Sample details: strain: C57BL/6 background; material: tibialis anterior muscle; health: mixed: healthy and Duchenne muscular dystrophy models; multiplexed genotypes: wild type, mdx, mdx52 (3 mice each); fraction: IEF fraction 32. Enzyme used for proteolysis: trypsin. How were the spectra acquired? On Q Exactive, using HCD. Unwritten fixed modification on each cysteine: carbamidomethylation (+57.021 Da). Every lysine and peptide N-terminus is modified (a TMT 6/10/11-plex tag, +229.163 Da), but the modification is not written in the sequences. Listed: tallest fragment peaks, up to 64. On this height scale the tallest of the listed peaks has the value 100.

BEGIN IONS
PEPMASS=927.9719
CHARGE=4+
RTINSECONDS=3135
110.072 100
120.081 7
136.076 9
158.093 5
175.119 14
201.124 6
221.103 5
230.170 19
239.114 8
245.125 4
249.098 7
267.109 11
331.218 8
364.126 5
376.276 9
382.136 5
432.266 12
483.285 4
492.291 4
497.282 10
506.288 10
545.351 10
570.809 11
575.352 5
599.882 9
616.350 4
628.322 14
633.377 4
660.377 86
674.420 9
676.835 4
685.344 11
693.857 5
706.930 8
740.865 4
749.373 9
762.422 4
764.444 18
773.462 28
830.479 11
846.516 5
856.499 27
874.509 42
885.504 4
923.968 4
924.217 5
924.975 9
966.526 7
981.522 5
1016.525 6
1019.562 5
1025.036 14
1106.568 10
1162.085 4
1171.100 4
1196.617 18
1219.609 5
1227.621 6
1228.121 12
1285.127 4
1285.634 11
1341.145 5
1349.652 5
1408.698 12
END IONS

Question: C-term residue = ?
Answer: Arginine, written R.

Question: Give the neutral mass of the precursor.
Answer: 3707.858 Da, the result of (m/z minus 1.00728) times 4.

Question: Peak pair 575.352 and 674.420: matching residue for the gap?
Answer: The interval measures 99.068 and matches valine (V), residue mass 99.068.

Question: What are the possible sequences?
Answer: TTIDLTHEDNQYSIGNLRPDTEYEVSLISR
Estimated confidence: confident

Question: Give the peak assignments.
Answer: 110.072 = immonium H, 136.076 = immonium Y, 158.093 = y1-17, 175.119 = y1, 201.124 = internal SI, 221.103 = internal TH-18, 230.170 = intact tag, 239.114 = internal TH, 245.125 = y2-17, 249.098 = internal HE-18, 267.109 = internal HE, 331.218 = b1, 364.126 = internal HED-18, 382.136 = internal HED, 432.266 = b2, 497.282 = b7-18^2, 506.288 = b7^2, 545.351 = b3, 570.809 = b8^2, 575.352 = y5, 628.322 = b9^2, 660.377 = b4, 674.420 = y6, 676.835 = b10-17^2, 685.344 = b10^2, 740.865 = b11-17^2, 749.373 = b11^2, 773.462 = b5, 846.516 = a6, 856.499 = b6-18, 874.509 = b6, 924.975 = y16^2, 966.526 = y8, 981.522 = y17^2, 1016.525 = y18-17^2, 1025.036 = y18^2, 1106.568 = y19^2, 1162.085 = y20-17^2, 1196.617 = y10, 1227.621 = y21^2, 1228.121 = y21^2+i, 1285.127 = y22^2, 1285.634 = y22^2+i, 1341.145 = y23-17^2, 1349.652 = y23^2, 1408.698 = y12

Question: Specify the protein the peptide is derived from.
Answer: Tenascin (Tnc, Q80YX1), residues 847 to 876.

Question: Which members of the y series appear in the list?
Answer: y1, y5, y6, y8, y10, y12, y16, y17, y18, y19, y21, y22 and y23.

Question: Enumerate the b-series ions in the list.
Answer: b1, b2, b3, b4, b5, b6, b7, b8, b9, b10 and b11.